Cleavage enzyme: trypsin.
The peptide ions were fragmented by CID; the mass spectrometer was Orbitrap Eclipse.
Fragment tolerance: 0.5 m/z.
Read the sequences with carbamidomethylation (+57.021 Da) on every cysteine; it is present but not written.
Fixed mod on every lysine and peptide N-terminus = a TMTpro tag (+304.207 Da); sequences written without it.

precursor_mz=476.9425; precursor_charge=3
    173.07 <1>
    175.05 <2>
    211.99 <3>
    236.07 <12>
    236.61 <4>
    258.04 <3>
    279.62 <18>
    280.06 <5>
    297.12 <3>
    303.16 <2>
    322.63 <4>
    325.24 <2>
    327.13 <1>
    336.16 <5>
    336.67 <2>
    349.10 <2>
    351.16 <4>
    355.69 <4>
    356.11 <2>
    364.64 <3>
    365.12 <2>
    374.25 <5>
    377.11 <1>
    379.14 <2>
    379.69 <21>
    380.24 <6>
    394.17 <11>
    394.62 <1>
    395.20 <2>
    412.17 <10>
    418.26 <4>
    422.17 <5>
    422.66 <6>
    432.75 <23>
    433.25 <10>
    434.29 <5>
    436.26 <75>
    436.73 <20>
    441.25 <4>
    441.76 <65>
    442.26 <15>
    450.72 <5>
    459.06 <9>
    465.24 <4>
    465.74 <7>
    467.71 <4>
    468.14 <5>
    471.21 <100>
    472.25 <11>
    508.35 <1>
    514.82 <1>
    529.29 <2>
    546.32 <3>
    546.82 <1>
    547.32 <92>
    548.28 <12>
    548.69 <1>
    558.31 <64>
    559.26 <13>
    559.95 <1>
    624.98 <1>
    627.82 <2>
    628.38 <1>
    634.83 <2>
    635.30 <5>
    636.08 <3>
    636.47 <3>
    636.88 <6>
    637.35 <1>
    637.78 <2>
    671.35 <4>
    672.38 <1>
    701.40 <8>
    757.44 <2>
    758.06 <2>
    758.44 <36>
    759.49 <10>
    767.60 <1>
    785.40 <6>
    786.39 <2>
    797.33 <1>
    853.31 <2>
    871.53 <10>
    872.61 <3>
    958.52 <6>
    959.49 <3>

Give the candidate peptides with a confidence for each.
EIPGGLSPAQR (prob. 0.99)

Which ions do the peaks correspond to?
y4 471.21; b2 547.32; b6++ 436.26; y9++ 441.76; y5 558.31; b5 758.44; y9-H2O++ 432.75; b5++ 379.69; y5++ 279.62; y5 isotope 559.26; y4++ 236.07; b2 isotope 548.28; y4 isotope 472.25; b5 isotope 759.49; b6 871.53; b4 701.40; b7 958.52; y8 785.40; y3 374.25; y6++ 336.16; y6 671.35; b7 isotope 959.49; b6 isotope 872.61; y1 175.05; b2-H2O 529.29; y8 isotope 786.39; b10++ 627.82; y6 isotope 672.38